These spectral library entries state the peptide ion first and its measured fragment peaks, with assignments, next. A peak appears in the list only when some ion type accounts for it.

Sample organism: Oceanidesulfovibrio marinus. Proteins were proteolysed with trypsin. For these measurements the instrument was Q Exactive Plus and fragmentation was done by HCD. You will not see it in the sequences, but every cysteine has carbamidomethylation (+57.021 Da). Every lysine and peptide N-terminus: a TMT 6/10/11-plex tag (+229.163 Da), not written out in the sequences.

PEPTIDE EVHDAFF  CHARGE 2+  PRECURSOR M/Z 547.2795
mz=102.055 int=2 "imm. E";
mz=110.071 int=9 "imm. H";
mz=120.081 int=26 "imm. F";
mz=166.086 int=4 "y_1";
mz=187.071 int=2 "DA internal";
mz=191.118 int=2 "AF-CO internal";
mz=219.112 int=1 "AF internal";
mz=230.170 int=8 "cleaved tag";
mz=253.092 int=1 "HD internal";
mz=313.154 int=5 "y_2";
mz=355.686 int=100 "b_4++";
mz=359.211 int=4 "b_1";
mz=391.205 int=53 "b_5++";
mz=430.286 int=2 "a_2";
mz=458.280 int=7 "b_2";
mz=464.738 int=3 "b_6++";
mz=595.339 int=3 "b_3";
mz=710.365 int=8 "b_4";
mz=781.404 int=4 "b_5"
Conf.: very high

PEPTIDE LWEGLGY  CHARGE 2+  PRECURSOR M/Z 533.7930
mz=102.055 int=2 "imm. E";
mz=136.075 int=62 "imm. Y";
mz=143.118 int=5 "GL-CO internal";
mz=159.091 int=2 "imm. W";
mz=171.112 int=5 "GL internal";
mz=182.081 int=100 "y_1";
mz=221.093 int=3 "y_2-H2O";
mz=230.170 int=15 "cleaved tag";
mz=239.103 int=67 "y_2";
mz=300.154 int=3 "EGL internal";
mz=315.258 int=7 "a_1";
mz=343.253 int=28 "b_1";
mz=391.196 int=3 "y_4-H2O";
mz=501.337 int=4 "a_2";
mz=524.785 int=9 "precursor-H2O++";
mz=529.332 int=16 "b_2";
mz=630.380 int=4 "a_3";
mz=658.374 int=19 "b_3";
mz=687.401 int=2 "a_4";
mz=697.385 int=4 "b_4-H2O";
mz=715.396 int=82 "b_4";
mz=800.485 int=23 "a_5";
mz=828.480 int=23 "b_5";
mz=885.501 int=18 "b_6"
Conf.: very high